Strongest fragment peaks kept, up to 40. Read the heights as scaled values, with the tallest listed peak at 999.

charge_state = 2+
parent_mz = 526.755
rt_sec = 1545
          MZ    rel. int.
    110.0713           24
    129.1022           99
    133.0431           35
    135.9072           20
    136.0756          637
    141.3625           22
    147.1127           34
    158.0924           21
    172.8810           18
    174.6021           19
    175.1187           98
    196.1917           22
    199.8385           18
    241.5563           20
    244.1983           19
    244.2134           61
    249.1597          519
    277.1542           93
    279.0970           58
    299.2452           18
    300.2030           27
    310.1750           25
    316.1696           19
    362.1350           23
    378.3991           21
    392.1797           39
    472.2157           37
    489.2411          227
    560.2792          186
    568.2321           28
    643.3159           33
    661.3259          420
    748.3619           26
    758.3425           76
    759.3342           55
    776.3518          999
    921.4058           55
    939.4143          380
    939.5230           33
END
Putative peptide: IYDTAGQER - 99%
Mods: none
Molecular formula: C44H69N13O17
Calculated monoisotopic mass: 1051.4934 Da
Intensity explained: 85%
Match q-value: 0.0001
Precursor neutral mass: 1051.495 Da
Residues the ladder does not order: G6-E8
Fragment annotation:
- y7+, 776.3518
- imm Y, 136.0756
- a2+, 249.1597
- y6+, 661.3259
- y8+, 939.4143
- y4+, 489.2411
- y5+, 560.2792
- y1+, 175.1187
- b2+, 277.1542
- y7-H2O+, 758.3425
- internal-YD, 279.0970
- y8-H2O+, 921.4058
- b3+, 392.1797
- y4-NH3+, 472.2157
- y6-H2O+, 643.3159
- y1-NH3+, 158.0924

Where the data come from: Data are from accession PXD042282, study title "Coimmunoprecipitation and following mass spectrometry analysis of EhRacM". Sampled organism(s): Entamoeba histolytica HM-1:IMSS. Sample conditions: strain: HM-1:IMSS; material: trophozoites; genotype: HA-EhRacM overexpression; treatment: DSP crosslinking; medium: BIS medium; extract: anti-HA co-immunoprecipitation eluate. Proteolysis was carried out with trypsin. The instrument was Orbitrap Fusion Lumos.